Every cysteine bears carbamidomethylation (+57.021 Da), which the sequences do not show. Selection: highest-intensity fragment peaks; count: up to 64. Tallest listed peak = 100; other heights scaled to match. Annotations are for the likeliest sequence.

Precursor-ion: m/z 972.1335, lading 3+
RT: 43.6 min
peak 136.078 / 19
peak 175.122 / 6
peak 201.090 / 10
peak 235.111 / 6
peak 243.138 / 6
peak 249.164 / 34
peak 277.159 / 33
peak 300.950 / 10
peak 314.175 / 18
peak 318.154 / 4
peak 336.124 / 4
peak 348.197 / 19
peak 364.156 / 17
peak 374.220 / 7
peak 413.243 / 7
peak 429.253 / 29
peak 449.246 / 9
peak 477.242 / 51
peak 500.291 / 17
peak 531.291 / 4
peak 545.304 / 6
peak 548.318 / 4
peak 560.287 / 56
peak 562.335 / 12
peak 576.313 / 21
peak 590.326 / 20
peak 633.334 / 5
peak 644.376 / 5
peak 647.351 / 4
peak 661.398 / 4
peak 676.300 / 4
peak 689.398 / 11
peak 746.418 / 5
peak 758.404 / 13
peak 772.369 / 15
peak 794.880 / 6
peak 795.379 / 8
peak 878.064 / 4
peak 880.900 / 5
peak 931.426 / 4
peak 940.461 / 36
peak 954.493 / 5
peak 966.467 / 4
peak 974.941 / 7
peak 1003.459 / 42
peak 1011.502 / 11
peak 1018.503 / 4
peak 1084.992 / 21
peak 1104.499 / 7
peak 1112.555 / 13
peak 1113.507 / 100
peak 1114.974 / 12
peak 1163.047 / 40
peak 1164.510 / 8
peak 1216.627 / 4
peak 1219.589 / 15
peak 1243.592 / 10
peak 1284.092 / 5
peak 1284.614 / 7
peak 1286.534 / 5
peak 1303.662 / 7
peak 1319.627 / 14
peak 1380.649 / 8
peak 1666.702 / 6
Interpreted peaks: {"y1+": 175.122, "y4+": 374.220, "y6+": 560.287, "y8+": 772.369, "y10+": 940.461, "y11+": 1011.502, "y12+": 1112.555, "y13+": 1243.592, "y14+": 1380.649, "y16++": 794.880, "y18++": 880.900, "y19++": 931.426, "y20++": 974.941, "y21++": 1003.459, "y22++": 1084.992, "y23++": 1113.507, "y24++": 1163.047, "y25++": 1219.589, "y26++": 1284.092, "y27++": 1319.627, "b2+": 277.159, "b3+": 348.197, "b4+": 477.242, "b5+": 590.326, "b6+": 689.398, "b7+": 746.418, "y23-H2O++": 1104.499, "a2+": 249.164, "a4+": 449.246, "a5+": 562.335, "a6+": 661.398, "int(AE)": 201.090, "int(YA)": 235.111, "int(EL)": 243.138, "int(AEL)": 314.175, "int(YAE)": 364.156, "int(AELV)": 413.243, "imm Y": 136.078, "y16++ iso1": 795.379}
Ranked matches:
1. IYAELVGYGSTGDAHHMTAPAPN(deam)GEGAAR [very strong]
Calculated mass: 2913.3352 Da; Precursor error: +14.9 ppm; Bonds covered: 20 of 28; Stretches of unproven order: I1-Y2, G12-D13, A14-H15, P20-A21, P22-N23, G24-E25, G26-A28

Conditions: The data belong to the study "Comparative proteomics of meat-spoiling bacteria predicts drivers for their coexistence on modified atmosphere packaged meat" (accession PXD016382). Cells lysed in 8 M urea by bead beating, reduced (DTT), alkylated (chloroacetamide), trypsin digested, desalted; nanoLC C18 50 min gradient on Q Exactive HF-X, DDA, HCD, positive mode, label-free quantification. Proteins were cut into peptides with trypsin. MS instrument: Q Exactive HF-X | fragmentation: HCD.